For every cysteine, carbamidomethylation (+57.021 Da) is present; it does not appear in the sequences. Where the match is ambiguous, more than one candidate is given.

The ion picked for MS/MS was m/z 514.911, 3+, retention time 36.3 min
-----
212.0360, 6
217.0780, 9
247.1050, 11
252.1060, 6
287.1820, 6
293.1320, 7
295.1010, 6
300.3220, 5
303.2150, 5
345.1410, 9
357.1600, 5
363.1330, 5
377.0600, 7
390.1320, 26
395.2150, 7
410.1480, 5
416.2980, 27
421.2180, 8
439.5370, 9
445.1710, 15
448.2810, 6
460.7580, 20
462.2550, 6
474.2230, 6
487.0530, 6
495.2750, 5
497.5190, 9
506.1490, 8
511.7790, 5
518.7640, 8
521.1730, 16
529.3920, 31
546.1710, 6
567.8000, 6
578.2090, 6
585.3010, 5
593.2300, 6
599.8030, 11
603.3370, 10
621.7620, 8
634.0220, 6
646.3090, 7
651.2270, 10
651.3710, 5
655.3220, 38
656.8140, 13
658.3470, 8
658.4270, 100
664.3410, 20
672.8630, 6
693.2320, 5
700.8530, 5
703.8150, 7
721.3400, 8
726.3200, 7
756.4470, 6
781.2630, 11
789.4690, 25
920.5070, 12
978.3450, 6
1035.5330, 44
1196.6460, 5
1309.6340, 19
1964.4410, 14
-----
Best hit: TDQYDMMEIIKR
Posterior probability: 0.99
Modified residues: none; Chemical formula: C65H107N17O22S2; Calculated monoisotopic mass: 1541.7218 Da; Intensity explained: 42%; Bonds covered: 8 of 11; Protein's organism: Flavobacterium johnsoniae; Residues the ladder does not order: D2-Q3, E8-I9, K11-R12
Interpreted peaks: y5 658.4270 | y8 1035.5330 | y10-NH3^2 655.3220 | y3 416.2980 | y6 789.4690 | y7^2 460.7580 | y10-NH3 1309.6340 | y7 920.5070 | y9^2 599.8030 | b3 345.1410 | y11^2 721.3400 | y2 303.2150

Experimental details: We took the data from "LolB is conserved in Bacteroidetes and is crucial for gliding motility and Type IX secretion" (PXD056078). The sample was prepared from Flavobacterium johnsoniae. The peptides come from proteins digested with trypsin. Instrument of acquisition: timsTOF Pro.